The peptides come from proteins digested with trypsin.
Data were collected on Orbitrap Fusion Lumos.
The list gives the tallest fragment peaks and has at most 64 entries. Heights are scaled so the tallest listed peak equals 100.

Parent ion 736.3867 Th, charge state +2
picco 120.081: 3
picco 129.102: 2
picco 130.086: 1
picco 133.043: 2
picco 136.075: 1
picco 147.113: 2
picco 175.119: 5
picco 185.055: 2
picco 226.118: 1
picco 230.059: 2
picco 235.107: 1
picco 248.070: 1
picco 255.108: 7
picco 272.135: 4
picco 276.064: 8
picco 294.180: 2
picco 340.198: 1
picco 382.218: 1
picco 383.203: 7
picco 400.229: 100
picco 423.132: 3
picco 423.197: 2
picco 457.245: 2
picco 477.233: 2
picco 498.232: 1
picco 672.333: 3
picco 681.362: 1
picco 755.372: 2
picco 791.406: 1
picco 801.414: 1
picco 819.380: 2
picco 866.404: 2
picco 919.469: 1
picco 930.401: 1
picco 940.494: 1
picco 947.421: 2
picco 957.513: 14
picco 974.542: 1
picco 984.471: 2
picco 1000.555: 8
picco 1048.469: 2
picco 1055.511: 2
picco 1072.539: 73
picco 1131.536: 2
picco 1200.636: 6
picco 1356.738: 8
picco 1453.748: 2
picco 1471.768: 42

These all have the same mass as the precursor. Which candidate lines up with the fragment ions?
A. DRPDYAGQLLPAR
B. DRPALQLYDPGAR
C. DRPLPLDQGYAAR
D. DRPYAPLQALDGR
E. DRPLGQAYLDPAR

(B)
Per candidate, the matched b and y ions number 4 for A, 10 for B, 4 for C, 4 for D and 4 for E.

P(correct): 99%
Matched peaks: [(136.08, "Imm-Y"), (175.12, "y1"), (226.12, "internal PGA"), (255.11, "b2-NH3"), (272.14, "b2"), (382.22, "y4-H2O"), (383.20, "y4-NH3"), (400.23, "y4"), (423.20, "b4-NH3"), (498.23, "y5-NH3"), (681.36, "b6"), (791.41, "y7"), (919.47, "y8"), (940.49, "b8-NH3"), (957.51, "b8"), (1055.51, "b9-NH3"), (1072.54, "b9"), (1200.64, "y11"), (1356.74, "y12"), (1471.77, "parent")]